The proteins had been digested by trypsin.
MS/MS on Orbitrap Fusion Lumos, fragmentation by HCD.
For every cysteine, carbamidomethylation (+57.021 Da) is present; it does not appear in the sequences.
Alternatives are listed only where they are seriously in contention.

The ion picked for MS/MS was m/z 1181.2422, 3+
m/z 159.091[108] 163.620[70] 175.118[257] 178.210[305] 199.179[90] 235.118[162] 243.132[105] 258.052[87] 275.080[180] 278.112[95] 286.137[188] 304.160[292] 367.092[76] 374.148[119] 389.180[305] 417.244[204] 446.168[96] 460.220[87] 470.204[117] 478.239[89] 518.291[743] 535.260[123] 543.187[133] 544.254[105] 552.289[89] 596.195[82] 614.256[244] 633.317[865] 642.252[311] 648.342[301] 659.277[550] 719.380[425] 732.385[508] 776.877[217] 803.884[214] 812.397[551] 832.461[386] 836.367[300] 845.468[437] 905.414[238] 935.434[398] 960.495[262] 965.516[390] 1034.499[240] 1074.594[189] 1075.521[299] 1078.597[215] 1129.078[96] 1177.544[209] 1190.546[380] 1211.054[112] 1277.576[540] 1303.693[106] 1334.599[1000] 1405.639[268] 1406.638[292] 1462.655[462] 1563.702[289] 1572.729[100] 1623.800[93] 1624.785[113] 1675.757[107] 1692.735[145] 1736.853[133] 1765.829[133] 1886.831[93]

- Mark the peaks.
  y1 = 175.118; y2 = 304.160; y3 = 417.244; y4 = 518.291; y5 = 633.317; y6 = 732.385; y7 = 845.468; y8 = 960.495; y9 = 1075.521; y10 = 1190.546; y11 = 1277.576; y12 = 1334.599; y13 = 1405.639; y14 = 1462.655; y15 = 1563.702; y16 = 1692.735; b3 = 286.137; b4 = 446.168; b6 = 659.277; b8 = 905.414; b15^2 = 776.877; b16 = 1623.800; b16^2 = 812.397; b5-NH3 = 543.187; b6-NH3 = 642.252; b16-NH3^2 = 803.884; PH internal = 235.118; IE internal = 243.132; CN internal = 275.080; CNV internal = 374.148; PHATA internal = 478.239; PHATAG internal = 535.260; y13 13C = 1406.638

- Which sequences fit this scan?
  - DGLCNVFVPHATAGLAIIETGAGSDDDLVDTLER, very high

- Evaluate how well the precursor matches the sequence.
  Theoretical m/z 1181.2420; mass error +0.1 ppm.

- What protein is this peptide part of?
  NovD (MSMEG_3024, A0QWQ3), residues 27 to 60.

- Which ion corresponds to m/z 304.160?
  You are looking at y2 at m/z 304.160, which corresponds to the last 2 residues (ER), charge 1+.